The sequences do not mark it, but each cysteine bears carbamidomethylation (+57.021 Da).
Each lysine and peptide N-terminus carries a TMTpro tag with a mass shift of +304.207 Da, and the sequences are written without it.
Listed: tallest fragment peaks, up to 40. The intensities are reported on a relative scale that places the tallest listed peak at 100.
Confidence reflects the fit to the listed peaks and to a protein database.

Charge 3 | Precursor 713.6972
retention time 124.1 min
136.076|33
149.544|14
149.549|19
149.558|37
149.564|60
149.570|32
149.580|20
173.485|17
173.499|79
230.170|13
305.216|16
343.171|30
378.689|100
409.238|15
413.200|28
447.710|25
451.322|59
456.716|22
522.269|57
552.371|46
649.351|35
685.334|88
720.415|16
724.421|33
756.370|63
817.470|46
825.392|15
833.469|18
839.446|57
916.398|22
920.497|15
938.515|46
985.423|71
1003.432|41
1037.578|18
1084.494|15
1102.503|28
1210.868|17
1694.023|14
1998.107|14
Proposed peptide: GCYACSVVVDGDTK
Confidence: 99%
Alternative assignments: none in contention
Modifications: only the fixed ones | Error: +3.0 ppm | Intensity explained: 51% | Bond coverage: 11 of 13 | Protein match: Phosphatidylinositol 3-kinase regulatory subunit beta (Pik3r2, O08908) | Taxon: Mus musculus | Measured neutral mass: 2138.070 Da | Order not fixed by the main ion series: G1-C2, G11-D12
Peaks accounted for: {"immonium Y": 136.08, "intact tag": 305.22, "y1": 451.32, "b2": 522.27, "y2": 552.37, "b3": 685.33, "y4": 724.42, "b4": 756.37, "y5": 839.45, "b5": 916.40, "y6-18": 920.50, "y6": 938.52, "b6-18": 985.42, "b6": 1003.43, "y7": 1037.58, "b7-18": 1084.49, "b7": 1102.50}
Likely also present: AASDIAM[Oxidation]TELPPTHPIR/3 at m/z 714.05, with b4 649.35, y6 720.42, y7 817.47, b6 833.47

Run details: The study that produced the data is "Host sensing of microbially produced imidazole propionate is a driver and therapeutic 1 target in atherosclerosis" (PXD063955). Material from Mus musculus was analysed. The sample was digested using trypsin. The fragmentation method was HCD, and the measurements were made on Orbitrap Fusion.